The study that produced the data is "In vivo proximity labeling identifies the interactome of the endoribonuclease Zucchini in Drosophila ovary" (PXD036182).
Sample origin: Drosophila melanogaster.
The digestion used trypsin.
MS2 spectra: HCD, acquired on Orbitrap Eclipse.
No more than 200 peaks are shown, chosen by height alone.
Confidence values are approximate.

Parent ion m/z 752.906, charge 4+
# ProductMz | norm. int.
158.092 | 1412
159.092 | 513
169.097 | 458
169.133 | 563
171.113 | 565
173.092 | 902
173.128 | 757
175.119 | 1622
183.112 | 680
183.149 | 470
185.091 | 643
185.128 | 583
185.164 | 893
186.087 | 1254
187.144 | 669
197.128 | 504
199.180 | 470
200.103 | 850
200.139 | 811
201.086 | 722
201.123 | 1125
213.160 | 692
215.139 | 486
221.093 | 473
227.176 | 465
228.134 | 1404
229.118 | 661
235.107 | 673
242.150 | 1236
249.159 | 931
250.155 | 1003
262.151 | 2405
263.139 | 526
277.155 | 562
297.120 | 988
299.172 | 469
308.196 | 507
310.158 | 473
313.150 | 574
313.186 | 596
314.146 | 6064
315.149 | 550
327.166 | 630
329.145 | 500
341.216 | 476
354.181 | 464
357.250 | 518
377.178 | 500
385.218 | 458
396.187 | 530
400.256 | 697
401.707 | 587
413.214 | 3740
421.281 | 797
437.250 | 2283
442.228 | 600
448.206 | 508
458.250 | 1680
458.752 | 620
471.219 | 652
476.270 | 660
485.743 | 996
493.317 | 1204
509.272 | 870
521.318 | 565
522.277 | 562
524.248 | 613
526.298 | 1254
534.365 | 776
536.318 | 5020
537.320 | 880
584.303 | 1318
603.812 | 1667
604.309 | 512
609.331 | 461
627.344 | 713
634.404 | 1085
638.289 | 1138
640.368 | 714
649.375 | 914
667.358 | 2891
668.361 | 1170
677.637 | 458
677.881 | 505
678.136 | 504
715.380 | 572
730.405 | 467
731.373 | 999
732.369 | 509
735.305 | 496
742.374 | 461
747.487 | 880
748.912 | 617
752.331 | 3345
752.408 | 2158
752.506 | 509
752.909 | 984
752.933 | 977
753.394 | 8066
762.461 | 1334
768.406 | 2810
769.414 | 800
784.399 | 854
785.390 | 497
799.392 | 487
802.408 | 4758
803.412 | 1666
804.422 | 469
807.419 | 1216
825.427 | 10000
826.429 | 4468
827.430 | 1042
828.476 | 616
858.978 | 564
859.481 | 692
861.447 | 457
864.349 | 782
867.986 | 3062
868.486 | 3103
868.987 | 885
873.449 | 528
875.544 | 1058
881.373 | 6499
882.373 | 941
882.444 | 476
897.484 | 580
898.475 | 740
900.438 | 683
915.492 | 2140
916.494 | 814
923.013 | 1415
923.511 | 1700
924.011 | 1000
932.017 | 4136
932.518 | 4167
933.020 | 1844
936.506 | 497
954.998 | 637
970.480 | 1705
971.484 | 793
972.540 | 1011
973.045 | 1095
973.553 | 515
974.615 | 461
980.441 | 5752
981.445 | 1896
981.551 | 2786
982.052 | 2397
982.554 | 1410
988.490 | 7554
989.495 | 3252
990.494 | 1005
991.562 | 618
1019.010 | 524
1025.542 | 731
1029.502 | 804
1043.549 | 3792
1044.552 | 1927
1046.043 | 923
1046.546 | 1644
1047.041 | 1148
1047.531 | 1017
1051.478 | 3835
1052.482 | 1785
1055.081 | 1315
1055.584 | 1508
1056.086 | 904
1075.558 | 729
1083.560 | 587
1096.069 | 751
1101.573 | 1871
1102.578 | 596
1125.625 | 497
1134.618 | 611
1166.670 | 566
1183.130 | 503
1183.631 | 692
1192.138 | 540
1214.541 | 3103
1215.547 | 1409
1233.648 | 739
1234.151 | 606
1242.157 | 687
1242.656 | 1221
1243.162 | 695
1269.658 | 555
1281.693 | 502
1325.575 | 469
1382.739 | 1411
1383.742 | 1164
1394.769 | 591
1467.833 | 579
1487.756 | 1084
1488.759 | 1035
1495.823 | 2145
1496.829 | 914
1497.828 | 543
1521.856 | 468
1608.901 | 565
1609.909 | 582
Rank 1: NAQVLTDGTFVQGRPPLLLYGTMVYVR
Match confidence: 99%
Monoisotopic mass: 3007.5953 Da | Share of listed intensity explained: 51% | Cleavages seen: 20 of 26 | Taxon: Drosophila melanogaster | Measured neutral mass: 3007.595 Da
Fragment annotation:
ion	m/z
y7	825.427
y8	988.490
b3	314.146
y4	536.318
y7 M+1	826.429
y16++ M+1	932.518
y16++	932.017
b4	413.214
y8 M+1	989.495
y15++ M+1	868.486
y15++	867.986
y5	667.358
y6	768.406
y17++	981.551
y17++ M+1	982.052
y3	437.250
y9	1101.573
y16++ M+2	933.020
y8-H2O	970.480
y16-H2O++ M+1	923.511
y1	175.119
y18++ M+1	1055.584
y16-H2O++	923.013
a2	158.092
y17++ M+2	982.554
int(QV)	228.134
y18++	1055.081
b2	186.087
b5	526.298
y22++ M+1	1242.656
y7-H2O	807.419
y5 M+1	668.361
y17-H2O++ M+1	973.045
b14	1487.756
y7 M+2	827.430
b14 M+1	1488.759
y17-H2O++	972.540
y8 M+2	990.494
y16-H2O++ M+2	924.011
y8-H2O++	485.743
b3-NH3	297.120
precursor++++	752.909
int(LY-CO)	249.159
y18++ M+2	1056.086
int(VL-CO)	185.164
y15++ M+2	868.987
y4 M+1	537.320
b5-NH3	509.272
b15-NH3++	784.399
int(AQ)	200.103
int(QV-CO)	200.139
b10-H2O	1029.502
y6 M+1	769.414
int(PPLL)	421.281
y8-H2O M+1	971.484
int(PPLLL)	534.365
y22-NH3++	1233.648
b6	627.344
y22++ M+2	1243.162
int(VL)	213.160
y15-NH3++	859.481
y21-NH3++ M+1	1183.631
y22++	1242.157
b9	900.438
int(LT-CO)	187.144
y22-NH3++ M+1	1234.151
y9 M+1	1102.578
y9-H2O	1083.560
y15-H2O++	858.978
int(LY)	277.155
b3 M+1	315.149
b4-NH3	396.187
int(VY)	263.139
y17-H2O++ M+2	973.553
int(PPL)	308.196
int(LT-H2O)	197.128
y21-NH3++	1183.130
b8	799.392
int(LT)	215.139
int(QVL)	341.216
int(YG)	221.093
int(LL-CO)	199.180
int(AQV)	299.172
y13	1521.856
int(LL)	227.176
b7	742.374
b6-H2O	609.331
a4	385.218
Likely interfering peptide: SPSQALFALQYAVENNFDSR (3+), giving b2 185.091, y2 262.151, y3 377.178, b5 471.219, y4 524.248, b6 584.303, y5 638.289, b7 731.373, y6 752.331, b8 802.408, y7 881.373, b9 915.492, y8 980.441, b10 1043.549, y9 1051.478, y10 1214.541